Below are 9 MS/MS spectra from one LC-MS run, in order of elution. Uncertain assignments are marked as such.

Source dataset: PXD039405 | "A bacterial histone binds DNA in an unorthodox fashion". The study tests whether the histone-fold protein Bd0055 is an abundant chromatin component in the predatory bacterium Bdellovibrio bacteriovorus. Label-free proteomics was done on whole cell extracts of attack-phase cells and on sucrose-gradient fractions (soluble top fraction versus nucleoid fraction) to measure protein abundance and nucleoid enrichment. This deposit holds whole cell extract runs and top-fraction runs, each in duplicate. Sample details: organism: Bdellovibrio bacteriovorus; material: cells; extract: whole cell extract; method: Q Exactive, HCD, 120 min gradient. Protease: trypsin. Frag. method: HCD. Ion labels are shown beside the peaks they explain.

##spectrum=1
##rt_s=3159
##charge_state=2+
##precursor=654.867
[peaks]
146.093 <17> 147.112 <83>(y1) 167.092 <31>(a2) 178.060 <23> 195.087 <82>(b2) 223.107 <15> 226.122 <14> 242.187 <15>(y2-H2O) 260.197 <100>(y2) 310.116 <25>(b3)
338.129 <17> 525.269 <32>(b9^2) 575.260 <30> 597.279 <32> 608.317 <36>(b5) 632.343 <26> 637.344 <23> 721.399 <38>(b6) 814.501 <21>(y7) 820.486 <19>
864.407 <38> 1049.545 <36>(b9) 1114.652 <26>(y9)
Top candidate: GHDK[Carbamidomethyl]LLVNDLK
Confidence: medium, 75%

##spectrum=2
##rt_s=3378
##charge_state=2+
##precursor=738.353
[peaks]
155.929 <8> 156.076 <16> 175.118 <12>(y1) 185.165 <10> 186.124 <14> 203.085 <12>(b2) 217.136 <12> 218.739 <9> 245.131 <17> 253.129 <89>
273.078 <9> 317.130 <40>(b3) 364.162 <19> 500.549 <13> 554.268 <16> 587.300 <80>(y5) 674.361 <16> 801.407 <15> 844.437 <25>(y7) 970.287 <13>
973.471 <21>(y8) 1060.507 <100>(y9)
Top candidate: AMNVSEAK[Carboxymethyl]PM[Oxidation]APR
Confidence: medium, 70%

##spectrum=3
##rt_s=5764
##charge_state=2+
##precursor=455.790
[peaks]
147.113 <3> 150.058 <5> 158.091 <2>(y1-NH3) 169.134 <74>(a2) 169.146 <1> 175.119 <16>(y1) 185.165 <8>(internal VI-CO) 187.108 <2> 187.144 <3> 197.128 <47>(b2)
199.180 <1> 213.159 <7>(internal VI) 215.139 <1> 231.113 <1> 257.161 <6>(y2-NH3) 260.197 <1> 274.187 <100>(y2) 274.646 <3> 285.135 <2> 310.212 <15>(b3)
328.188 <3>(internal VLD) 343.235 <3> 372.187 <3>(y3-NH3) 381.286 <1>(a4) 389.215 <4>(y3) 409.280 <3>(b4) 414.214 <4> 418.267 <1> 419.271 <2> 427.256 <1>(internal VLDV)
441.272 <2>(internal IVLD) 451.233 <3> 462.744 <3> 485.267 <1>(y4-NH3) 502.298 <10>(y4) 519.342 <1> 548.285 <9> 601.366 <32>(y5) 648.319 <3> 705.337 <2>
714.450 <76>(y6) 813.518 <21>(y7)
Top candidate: PVIVLDVR
Confidence: high, 99%
Elemental formula: C42H75N11O11 | Bond coverage: 7 of 7

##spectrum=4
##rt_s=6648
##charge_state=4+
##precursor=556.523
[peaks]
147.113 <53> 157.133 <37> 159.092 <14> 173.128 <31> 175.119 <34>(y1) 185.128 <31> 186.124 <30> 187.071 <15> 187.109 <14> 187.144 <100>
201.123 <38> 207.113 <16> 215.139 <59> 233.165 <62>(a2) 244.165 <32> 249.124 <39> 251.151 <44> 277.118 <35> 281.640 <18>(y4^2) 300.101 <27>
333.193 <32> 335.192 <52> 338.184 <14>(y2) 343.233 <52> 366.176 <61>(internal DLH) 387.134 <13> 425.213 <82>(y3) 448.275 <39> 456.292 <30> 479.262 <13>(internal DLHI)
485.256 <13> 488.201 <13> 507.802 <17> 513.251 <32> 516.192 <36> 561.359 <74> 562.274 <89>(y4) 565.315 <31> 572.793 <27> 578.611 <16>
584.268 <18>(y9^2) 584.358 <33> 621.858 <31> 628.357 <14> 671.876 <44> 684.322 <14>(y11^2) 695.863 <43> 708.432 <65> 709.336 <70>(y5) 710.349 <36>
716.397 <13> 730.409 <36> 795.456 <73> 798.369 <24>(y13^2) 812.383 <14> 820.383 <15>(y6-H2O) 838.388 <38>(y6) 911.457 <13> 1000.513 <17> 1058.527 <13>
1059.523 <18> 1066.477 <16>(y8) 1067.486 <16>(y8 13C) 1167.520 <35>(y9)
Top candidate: LFDLHIDTVTNNEFHSYR as its M+2 isotope
Confidence: high, 99%
Elemental formula: C100H145N27O31 | Bond coverage: 10 of 17

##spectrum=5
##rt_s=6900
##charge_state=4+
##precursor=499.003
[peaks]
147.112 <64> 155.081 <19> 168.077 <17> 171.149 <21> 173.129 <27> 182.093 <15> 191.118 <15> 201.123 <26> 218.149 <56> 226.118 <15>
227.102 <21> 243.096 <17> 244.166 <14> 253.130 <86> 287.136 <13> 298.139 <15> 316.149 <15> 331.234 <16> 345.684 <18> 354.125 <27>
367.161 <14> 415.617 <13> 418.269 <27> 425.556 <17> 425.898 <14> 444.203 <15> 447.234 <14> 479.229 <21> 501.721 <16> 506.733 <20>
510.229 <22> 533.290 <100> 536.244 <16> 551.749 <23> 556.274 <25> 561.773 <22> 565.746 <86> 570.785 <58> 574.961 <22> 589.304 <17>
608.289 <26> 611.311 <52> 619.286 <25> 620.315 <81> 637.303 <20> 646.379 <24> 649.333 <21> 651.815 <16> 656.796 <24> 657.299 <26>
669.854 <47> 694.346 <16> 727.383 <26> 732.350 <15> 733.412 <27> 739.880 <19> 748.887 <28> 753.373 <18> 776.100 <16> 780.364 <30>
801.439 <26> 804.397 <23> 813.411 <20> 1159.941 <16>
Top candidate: no reliable match

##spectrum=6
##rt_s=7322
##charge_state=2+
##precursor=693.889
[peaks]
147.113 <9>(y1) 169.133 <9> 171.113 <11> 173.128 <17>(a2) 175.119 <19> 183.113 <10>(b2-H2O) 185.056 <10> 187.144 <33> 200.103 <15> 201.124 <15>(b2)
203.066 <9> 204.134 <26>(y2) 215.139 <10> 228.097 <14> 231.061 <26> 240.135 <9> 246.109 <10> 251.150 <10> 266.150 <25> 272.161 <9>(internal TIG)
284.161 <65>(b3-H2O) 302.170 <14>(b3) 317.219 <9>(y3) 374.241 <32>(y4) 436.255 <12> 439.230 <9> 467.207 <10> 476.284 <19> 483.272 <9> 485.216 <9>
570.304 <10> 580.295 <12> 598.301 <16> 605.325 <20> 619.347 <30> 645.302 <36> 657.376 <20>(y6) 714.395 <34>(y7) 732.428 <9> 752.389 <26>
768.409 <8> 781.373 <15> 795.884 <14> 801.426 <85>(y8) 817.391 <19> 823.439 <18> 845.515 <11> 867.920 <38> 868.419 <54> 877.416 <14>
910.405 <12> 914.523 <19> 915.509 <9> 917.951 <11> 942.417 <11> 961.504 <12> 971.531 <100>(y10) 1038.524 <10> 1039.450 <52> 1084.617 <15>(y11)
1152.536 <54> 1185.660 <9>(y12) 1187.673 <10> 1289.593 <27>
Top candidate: LSTIGISGPWGIGK as its M+1 isotope
Confidence: fairly high, 90%
Elemental formula: C64H104N16O18 | Bond coverage: 10 of 13

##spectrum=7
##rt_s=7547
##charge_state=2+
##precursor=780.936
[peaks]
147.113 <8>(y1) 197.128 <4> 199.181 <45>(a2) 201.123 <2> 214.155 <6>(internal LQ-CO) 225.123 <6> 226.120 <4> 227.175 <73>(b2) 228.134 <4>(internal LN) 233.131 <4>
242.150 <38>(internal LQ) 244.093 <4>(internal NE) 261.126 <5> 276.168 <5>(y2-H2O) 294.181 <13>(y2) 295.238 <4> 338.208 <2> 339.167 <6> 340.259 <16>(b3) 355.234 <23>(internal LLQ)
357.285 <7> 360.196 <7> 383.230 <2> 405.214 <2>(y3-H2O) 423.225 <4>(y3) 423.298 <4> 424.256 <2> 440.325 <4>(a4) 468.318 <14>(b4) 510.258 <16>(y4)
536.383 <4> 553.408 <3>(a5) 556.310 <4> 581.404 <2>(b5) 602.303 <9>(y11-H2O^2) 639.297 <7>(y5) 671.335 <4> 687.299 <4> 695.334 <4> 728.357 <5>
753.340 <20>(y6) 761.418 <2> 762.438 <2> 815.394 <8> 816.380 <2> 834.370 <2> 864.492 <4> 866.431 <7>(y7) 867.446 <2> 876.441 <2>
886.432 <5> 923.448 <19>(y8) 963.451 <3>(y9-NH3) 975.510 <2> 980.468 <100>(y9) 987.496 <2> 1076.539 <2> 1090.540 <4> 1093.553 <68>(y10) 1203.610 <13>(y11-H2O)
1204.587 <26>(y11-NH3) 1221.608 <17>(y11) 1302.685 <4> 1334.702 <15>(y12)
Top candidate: LLLQLGGLNESEFK
Confidence: high, 99%
Elemental formula: C71H117N17O22 | Bond coverage: 12 of 13

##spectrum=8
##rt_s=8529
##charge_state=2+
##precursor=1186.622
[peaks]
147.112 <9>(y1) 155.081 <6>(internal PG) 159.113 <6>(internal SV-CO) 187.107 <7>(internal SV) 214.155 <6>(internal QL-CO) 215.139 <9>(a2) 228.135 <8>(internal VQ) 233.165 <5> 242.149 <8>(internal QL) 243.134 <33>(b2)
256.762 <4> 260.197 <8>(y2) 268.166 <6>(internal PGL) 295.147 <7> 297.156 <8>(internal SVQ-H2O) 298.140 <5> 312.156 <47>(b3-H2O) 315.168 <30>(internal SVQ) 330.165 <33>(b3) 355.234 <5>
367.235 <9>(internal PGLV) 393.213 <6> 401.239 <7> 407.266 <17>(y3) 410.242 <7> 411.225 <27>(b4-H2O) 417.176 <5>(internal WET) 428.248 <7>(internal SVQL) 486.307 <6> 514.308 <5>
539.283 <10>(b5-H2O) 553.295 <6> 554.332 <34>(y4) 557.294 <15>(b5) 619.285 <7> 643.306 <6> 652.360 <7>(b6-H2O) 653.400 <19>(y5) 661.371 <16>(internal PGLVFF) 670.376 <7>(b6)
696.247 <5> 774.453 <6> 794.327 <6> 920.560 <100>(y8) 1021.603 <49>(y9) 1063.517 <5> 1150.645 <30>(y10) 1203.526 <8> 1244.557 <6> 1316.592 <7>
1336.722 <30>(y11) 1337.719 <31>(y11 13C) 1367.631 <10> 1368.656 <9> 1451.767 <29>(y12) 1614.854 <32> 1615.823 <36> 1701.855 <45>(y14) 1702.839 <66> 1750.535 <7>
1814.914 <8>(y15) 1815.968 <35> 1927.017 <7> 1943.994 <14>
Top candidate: LESVQLSYDWETPGLVFFLK as its M+1 isotope
Confidence: high, 99%
Elemental formula: C114H167N23O32 | Bond coverage: 14 of 19

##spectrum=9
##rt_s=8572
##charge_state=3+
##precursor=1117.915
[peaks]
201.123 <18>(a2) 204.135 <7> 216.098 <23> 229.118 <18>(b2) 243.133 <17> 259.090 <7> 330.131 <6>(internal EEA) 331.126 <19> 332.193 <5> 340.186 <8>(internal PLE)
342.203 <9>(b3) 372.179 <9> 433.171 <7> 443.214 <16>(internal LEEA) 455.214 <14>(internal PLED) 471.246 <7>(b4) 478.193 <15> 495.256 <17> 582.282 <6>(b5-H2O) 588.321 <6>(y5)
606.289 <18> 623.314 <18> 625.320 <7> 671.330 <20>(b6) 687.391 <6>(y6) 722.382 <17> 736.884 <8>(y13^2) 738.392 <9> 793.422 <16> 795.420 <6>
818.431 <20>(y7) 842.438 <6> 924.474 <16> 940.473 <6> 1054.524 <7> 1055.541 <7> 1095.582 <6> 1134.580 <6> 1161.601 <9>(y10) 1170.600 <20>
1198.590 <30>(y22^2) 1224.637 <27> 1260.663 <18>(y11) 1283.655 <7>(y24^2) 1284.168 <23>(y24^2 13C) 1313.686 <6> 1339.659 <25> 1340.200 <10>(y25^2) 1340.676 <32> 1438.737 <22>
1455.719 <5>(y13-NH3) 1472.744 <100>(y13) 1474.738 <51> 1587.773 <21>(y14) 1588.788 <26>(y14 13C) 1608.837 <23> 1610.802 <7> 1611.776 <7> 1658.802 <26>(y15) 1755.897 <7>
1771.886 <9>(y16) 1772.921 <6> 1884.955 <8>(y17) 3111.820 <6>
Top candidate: EVLEEALGLGPLEDLLADPDVTEIMVNGNKR as its M+2 isotope
Confidence: high, 98%
Elemental formula: C145H241N37O51S | Bond coverage: 16 of 30